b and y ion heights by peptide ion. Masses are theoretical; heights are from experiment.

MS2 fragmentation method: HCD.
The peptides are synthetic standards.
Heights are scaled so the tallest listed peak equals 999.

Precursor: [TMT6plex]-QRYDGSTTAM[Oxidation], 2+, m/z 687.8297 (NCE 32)
166.053 556 y1+
237.090 391 y2+
338.138 51 y3+
358.229 51 b1+
439.186 41 y4+
468.740 72 b6++
514.330 62 b2+
519.264 216 b7++
569.788 752 b8++
605.307 999 b9++
792.420 484 b4+
849.442 41 b5+
936.474 93 b6+
1037.521 154 b7+
1138.569 237 b8+
1209.606 309 b9+

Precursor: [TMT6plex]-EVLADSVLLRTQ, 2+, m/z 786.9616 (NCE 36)
147.076 60 y1+
248.124 200 y2+
359.213 999 b1+
404.225 110 y3+
458.281 609 b2+
517.309 70 y4+
571.365 330 b3+
630.393 60 y5+
642.402 160 b4+
663.403 270 b10++
713.927 90 b11++
729.462 40 y6+
757.429 569 b5+
816.494 749 y7+
844.461 200 b6+
931.521 100 y8+
943.530 190 b7+
1002.558 160 y9+
1056.614 130 b8+
1115.642 170 y10+
1169.698 40 b9+
1214.710 160 y11+

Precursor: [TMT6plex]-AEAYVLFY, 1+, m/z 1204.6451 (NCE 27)
430.250 100 b2+
501.287 180 b3+
664.350 509 b4+
763.419 939 b5+
876.503 999 b6+
1023.571 549 b7+

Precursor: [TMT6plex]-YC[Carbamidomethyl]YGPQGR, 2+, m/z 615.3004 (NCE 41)
175.119 450 y1+
232.140 120 y2+
360.199 20 y3+
393.234 360 b1+
457.252 160 y4+
514.273 280 y5+
553.264 779 b2+
677.337 210 y6+
716.328 340 b3+
773.349 999 b4+
837.367 350 y7+
998.460 100 b6+

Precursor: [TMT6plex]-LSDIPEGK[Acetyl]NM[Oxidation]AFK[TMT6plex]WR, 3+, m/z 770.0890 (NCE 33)
175.119 200 y1+
343.254 260 b1+
359.732 20 y3++
361.198 70 y2+
430.286 80 b2+
433.266 40 y4++
468.784 90 y5++
542.302 30 y6++
545.313 999 b3+
556.313 20 b8++
599.324 30 y7++
658.397 519 b4+
684.376 10 y8++
686.853 40 b10++
712.887 120 y9++
718.456 30 y3+
777.408 20 y10++
825.935 160 y11++
865.525 50 y4+
882.477 170 y12++
884.493 150 b6+
936.562 60 y5+
941.514 50 b7+
974.534 20 b13++
983.506 60 y14++
1067.574 30 b14++
1111.620 30 b8+
1197.640 40 y7+
1225.663 20 b9+

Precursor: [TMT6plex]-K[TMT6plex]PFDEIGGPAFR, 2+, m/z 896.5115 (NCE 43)
175.119 749 y1+
322.187 90 y2+
359.206 40 y7++
393.224 40 y3+
490.277 230 y4+
547.299 170 y5+
587.428 919 b1+
594.855 90 b6++
604.320 240 y6+
623.366 220 b7++
651.877 220 b8++
700.403 50 b9++
717.404 509 y7+
831.549 50 b3+
846.447 999 y8+
946.576 340 b4+
961.474 120 y9+
1075.619 120 b5+
1108.542 30 y10+
1205.595 500 y11+
1245.724 40 b7+
1302.746 50 b8+
1617.904 50 b11+

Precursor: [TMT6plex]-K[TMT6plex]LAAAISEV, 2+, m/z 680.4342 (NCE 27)
247.129 30 y2+
334.161 60 y3+
421.797 80 b4++
447.245 30 y4+
457.315 270 b5++
513.857 729 b6++
557.373 420 b7++
587.428 40 b1+
621.895 999 b8++
771.549 30 b3+
842.586 40 b4+
913.624 70 b5+
1026.708 80 b6+
1113.740 30 b7+